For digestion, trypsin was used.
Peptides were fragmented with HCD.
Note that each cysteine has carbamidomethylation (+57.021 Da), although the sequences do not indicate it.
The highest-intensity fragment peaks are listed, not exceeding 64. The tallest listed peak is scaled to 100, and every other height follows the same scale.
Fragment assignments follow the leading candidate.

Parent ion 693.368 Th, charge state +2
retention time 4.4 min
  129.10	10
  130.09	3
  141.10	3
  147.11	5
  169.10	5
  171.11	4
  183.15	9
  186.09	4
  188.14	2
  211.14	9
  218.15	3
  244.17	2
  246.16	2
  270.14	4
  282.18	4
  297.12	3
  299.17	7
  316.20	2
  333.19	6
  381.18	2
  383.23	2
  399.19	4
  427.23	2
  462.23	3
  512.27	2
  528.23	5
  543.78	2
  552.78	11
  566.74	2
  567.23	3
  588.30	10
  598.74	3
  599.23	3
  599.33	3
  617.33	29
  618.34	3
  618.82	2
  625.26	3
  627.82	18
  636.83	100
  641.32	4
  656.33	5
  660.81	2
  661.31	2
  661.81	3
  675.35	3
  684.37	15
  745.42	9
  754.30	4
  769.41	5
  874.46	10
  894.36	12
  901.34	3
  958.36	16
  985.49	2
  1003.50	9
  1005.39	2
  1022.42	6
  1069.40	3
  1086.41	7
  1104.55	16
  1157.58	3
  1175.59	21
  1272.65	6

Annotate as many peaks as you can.
* 147.11 = y1 +K
* 218.15 = y2 +A
* 617.33 = y7
* 745.42 = y8 +K
* 874.46 = y9 +E
* 1003.50 = y10 +E
* 1104.55 = y11 +T
* 552.78 = y11(2+)
* 1175.59 = y12 +A
* 588.30 = y12(2+)
* 1272.65 = y13 +P
* 636.83 = y13(2+)
* 211.14 = b2 +IP
* 282.18 = b3 +A
* 383.23 = b4 +T
* 512.27 = b5 +E
* 641.32 = b6 +E
* 769.41 = b7 +K
* 129.10 = y1-H2O
* 130.09 = y1-NH3
* 985.49 = y10-H2O
* 543.78 = y11-H2O(2+)
* 1157.58 = y12-H2O
* 627.82 = y13-H2O(2+)
* 183.15 = a2
* 684.37 = prec-H2O(2+)
* 141.10 = internal-PA-CO
* 169.10 = internal-PA
* 270.14 = internal-PAT
* 399.19 = internal-PATE
* 528.23 = internal-PATEE
* 656.33 = internal-PATEEK

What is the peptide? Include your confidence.
IPATEEKPGSGTAK
Confidence in the match: 99%

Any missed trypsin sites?
Zero.

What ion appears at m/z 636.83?
That's y13(2+) at m/z 636.83, in other words the last 13 residues (PATEEKPGSGTAK), charge 2+.